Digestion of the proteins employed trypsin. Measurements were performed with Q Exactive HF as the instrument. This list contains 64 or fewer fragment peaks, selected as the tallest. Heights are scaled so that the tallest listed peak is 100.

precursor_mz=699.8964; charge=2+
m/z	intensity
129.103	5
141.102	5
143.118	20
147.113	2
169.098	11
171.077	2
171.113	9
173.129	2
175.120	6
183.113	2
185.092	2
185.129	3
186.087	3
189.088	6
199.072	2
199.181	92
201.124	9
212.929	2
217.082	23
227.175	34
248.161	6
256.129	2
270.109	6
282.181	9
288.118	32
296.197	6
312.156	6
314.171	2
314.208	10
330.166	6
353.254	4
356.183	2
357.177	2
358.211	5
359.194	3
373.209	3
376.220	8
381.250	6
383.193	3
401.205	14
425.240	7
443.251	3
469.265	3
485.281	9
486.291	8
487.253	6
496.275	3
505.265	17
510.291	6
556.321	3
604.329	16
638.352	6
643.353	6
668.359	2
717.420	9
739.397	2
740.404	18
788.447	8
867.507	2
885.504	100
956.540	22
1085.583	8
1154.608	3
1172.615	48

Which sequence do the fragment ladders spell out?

Precursor m/z 699.8964 at 2+ works out to 1397.778 Da neutral mass.

y ladder, starting at 19.018 for water plus a proton, read from the C-terminus:
y1 147.113: +128.095 = K
y2 248.161: +101.048 = T
y3 376.220: +128.059 = Q
y4 505.265: +129.045 = E
y5 604.329: +99.064 = V
y6 717.420: +113.091 = L/I
y7 788.447: +71.027 = A
y8 885.504: +97.057 = P
y9 956.540: +71.036 = A
y10 1085.583: +129.043 = E
y11 1172.615: +87.032 = S
The last y ion falls 226.17 short of MH+, which corresponds to possibly L/I + L/I

b ladder from the N-terminus, baseline proton = 1.007:
b2 227.175: +226.168 = possibly L/I + L/I
b3 314.208: +87.033 = S
b4 443.251: +129.043 = E

From these steps alone: <gap 226.168>SEAPALVEQTK. Each L may be isoleucine.

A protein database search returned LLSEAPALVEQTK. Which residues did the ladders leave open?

The gap of 226.168 is LL, calculated 226.168.
Peptide mass: 1397.777 Da (calculated).

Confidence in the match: almost certain
Matched peaks:
m/z 129.103: y1-18
m/z 141.102: internal-AP-28
m/z 147.113: y1
m/z 169.098: internal-AP
m/z 173.129: internal-LS-28
m/z 183.113: internal-LS-18
m/z 185.129: internal-AL
m/z 189.088: internal-SE-28
m/z 199.072: internal-SE-18
m/z 199.181: a2
m/z 201.124: internal-LS
m/z 217.082: internal-SE
m/z 227.175: b2
m/z 248.161: y2
m/z 270.109: internal-SEA-18
m/z 282.181: internal-PAL
m/z 288.118: internal-SEA
m/z 296.197: b3-18
m/z 312.156: internal-LSE-18
m/z 314.208: b3
m/z 330.166: internal-LSE
m/z 357.177: internal-VEQ
m/z 358.211: y3-18
m/z 359.194: y3-17
m/z 376.220: y3
m/z 381.250: internal-PALV
m/z 401.205: internal-LSEA
m/z 425.240: b4-18
m/z 443.251: b4
m/z 487.253: y4-18
m/z 496.275: b5-18
m/z 505.265: y4
m/z 510.291: internal-PALVE
m/z 604.329: y5
m/z 638.352: internal-PALVEQ
m/z 643.353: y12^2
m/z 717.420: y6
m/z 788.447: y7
m/z 885.504: y8
m/z 956.540: y9
m/z 1085.583: y10
m/z 1154.608: y11-18
m/z 1172.615: y11